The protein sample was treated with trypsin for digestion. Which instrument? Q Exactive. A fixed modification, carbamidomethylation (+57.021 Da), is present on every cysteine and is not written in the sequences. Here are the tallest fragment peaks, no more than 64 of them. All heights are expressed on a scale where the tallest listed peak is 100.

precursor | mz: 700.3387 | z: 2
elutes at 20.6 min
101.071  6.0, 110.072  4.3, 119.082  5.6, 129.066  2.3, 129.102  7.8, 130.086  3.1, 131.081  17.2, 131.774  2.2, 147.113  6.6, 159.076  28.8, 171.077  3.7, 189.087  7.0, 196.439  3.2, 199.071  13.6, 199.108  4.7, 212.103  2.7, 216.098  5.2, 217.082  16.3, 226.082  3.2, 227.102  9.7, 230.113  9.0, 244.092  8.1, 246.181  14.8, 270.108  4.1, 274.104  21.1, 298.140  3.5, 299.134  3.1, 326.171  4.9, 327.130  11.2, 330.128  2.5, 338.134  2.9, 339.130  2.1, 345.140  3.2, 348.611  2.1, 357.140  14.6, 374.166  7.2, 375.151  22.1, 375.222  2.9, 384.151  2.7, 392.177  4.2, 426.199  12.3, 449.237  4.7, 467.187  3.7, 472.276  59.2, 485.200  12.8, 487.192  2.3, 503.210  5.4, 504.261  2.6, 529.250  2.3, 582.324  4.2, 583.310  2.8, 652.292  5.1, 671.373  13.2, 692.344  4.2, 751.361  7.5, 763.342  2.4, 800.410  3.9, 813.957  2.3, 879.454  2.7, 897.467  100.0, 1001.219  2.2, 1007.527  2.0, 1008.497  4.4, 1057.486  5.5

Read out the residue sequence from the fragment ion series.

The precursor at m/z 700.3387 with charge 2+ has a neutral mass of 1398.663 Da.

The y series is read from the C-terminus and starts from water plus a proton (19.018):
y1 147.113: +128.095 = K
y2 246.181: +99.068 = V
y3 375.222: +129.041 = E
y4 472.276: +97.054 = P
y6 671.373: +199.097 = a gap consistent with A + Q
y7 800.410: +129.037 = E
y8 897.467: +97.057 = P
The gap from the last y ion to the whole peptide (MH+) is 502.20, which corresponds to an open gap

b ions read from the N-terminal end; the starting point is a proton (1.007):
b2 159.076: +158.069 = a gap consistent with A + S, or G + T
b3 274.104: +115.028 = D
b4 375.151: +101.047 = T
b5 503.210: +128.059 = Q

These steps get as far as (158.069 Da)DTQPE(199.097 Da)PEVK, leaving the gaps open.

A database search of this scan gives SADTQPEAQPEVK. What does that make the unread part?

SA weighs 158.069, for the gap of 158.069.
AQ weighs 199.096, for the gap of 199.097.
Total: 1398.663 Da calculated, 1398.663 Da from the precursor.

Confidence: 99%
Peak labels: [(897.467, "y8"), (472.276, "y4"), (159.076, "b2"), (375.151, "b4"), (274.104, "b3"), (131.081, "a2"), (217.082, "int DT"), (246.181, "y2"), (357.140, "b4-H2O"), (199.071, "int DT-H2O"), (671.373, "y6"), (485.200, "b5-H2O"), (426.199, "int QPEA"), (327.130, "int DTQ-H2O"), (227.102, "int PE"), (230.113, "int TQ"), (129.102, "y1-H2O"), (189.087, "int DT-CO"), (147.113, "y1"), (101.071, "immonium Q"), (503.210, "b5"), (652.292, "int PEAQPE"), (326.171, "int PEV"), (199.108, "int PE-CO"), (449.237, "y8²⁺"), (1008.497, "y9-NH3"), (582.324, "y5-H2O"), (800.410, "y7"), (298.140, "int PEA"), (345.140, "int DTQ"), (130.086, "y1-NH3"), (375.222, "y3"), (583.310, "y5-NH3"), (879.454, "y8-H2O"), (212.103, "int TQ-H2O"), (504.261, "y9-H2O²⁺")]